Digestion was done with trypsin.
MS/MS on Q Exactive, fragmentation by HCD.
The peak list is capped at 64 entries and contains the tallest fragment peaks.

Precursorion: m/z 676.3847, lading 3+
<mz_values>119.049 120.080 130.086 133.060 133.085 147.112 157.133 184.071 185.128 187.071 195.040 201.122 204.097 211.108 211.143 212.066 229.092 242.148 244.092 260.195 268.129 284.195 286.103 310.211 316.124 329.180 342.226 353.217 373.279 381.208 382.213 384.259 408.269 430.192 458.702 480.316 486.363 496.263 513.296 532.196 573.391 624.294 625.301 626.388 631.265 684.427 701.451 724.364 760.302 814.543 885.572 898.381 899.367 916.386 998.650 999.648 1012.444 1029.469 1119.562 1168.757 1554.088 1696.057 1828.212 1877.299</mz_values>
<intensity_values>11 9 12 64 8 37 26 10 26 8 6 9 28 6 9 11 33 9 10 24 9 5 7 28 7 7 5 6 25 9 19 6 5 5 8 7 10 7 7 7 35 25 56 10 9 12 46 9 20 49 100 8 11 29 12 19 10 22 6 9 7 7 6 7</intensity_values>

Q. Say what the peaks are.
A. 147.112 y1 +K, 260.195 y2 +L, 373.279 y3 +L, 486.363 y4 +L, 573.391 y5 +S, 701.451 y6 +Q, 814.543 y7 +L, 885.572 y8 +A, 998.650 y9 +I, 1168.757 y11 +GL, 229.092 b2 +NN, 316.124 b3 +S, 532.196 b5 +SE, 631.265 b6 +V, 760.302 b7 +E, 916.386 b9 +VG, 1029.469 b10 +L, 130.086 y1-NH3, 684.427 y6-NH3, 342.226 y6-H2O(2+), 212.066 b2-NH3, 898.381 b9-H2O, 899.367 b9-NH3, 1012.444 b10-NH3, 157.133 int(IA-CO), 185.128 int(IA), 201.122 int(SL), 242.148 int(LQ), 284.195 int(GLI), 329.180 int(LQS)

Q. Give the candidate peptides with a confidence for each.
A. NNSSEVEVGLIALQSLLLK
Conf.: 99%
Competing matches: n/a

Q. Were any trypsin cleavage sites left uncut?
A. It has none.